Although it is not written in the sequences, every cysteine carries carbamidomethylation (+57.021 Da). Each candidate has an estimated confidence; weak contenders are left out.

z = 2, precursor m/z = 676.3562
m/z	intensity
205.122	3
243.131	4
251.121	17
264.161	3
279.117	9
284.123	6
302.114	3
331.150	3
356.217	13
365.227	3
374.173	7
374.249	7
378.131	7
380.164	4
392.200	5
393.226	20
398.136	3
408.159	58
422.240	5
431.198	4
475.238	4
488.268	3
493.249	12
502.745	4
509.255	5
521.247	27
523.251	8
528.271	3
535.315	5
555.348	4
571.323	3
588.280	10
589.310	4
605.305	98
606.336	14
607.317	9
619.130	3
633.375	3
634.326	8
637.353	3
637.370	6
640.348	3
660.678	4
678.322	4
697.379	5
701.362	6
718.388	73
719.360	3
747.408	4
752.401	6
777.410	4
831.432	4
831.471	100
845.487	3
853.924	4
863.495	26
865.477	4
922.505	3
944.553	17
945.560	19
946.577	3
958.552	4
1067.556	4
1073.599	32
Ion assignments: 251.12: a2, 279.12: b2, 284.12: internal-PDA, 356.22: internal-EIL, 374.17: internal-MEI, 380.16: a3, 393.23: y3, 408.16: b3, 493.25: a4, 521.25: b4, 588.28: y5-NH3, 605.31: y5, 606.34: a5, 634.33: b5, 701.36: y6-NH3, 718.39: y6, 747.41: b6, 831.47: y7, 944.55: y8, 945.56: y8 M+1, 1073.60: y9
Suggested sequence: FMEILIPDAFR
Chance of being right: 0.99
Alternative assignments: n/a
PTMs: none
Elemental formula: C64H98N14O16S
Matched intensity: 73%
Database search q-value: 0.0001
Observed mass: 1350.698 Da

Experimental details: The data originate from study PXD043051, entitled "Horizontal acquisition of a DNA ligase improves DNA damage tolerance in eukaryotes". Sample species: Adineta vaga. Conditions of this sample: material: whole animal soluble protein extract. The peptides result from digestion with trypsin. Mass spectrometer: timsTOF Pro.